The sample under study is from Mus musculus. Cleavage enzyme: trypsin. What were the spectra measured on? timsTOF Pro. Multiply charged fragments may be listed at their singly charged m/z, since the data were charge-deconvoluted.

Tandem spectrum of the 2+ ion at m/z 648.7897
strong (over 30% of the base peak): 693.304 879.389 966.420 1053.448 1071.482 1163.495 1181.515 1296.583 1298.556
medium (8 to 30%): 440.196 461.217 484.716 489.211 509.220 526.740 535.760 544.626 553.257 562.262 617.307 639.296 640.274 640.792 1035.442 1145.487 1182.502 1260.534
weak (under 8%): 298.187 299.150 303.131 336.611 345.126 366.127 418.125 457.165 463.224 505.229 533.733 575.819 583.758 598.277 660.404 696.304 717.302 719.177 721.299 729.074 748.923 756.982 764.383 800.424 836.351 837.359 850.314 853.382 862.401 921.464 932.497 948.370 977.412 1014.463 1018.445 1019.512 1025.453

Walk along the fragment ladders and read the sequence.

Precursor neutral mass is 1295.565 Da (m/z 648.7897, charge state 2+).

From a start of one proton (1.007), the b ions read from the N-terminal end:
b 461.217: +460.210 = residues not identified by this step
b 562.262: +101.045 = T
b 693.304: +131.042 = M
b 879.389: +186.085 = W
b 966.420: +87.031 = S
b 1053.448: +87.028 = S
b 1181.515: +128.067 = Q
MH+ minus water minus the last b ion: 97.05 = P

These singly charged ions give only part of the sequence: <gap 460.210>TMWSSQP.

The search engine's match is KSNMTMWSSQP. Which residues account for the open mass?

460.210: KSNM, 460.210 by calculation
Whole peptide: calculated 1295.564 Da, measured 1295.565.

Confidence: high
Peak identities: SSQ internal = 303.13, b7(2+) = 440.20, b4 = 461.22, WSSQ internal = 489.21, b5 = 562.26, precursor-NH3(2+) = 640.27, b6 = 693.30, y6-H2O = 717.30, y7 = 836.35, b7 = 879.39, b8 = 966.42, a9 = 1025.45, b9-H2O = 1035.44, b9 = 1053.45, b10-H2O = 1163.50, b10 = 1181.52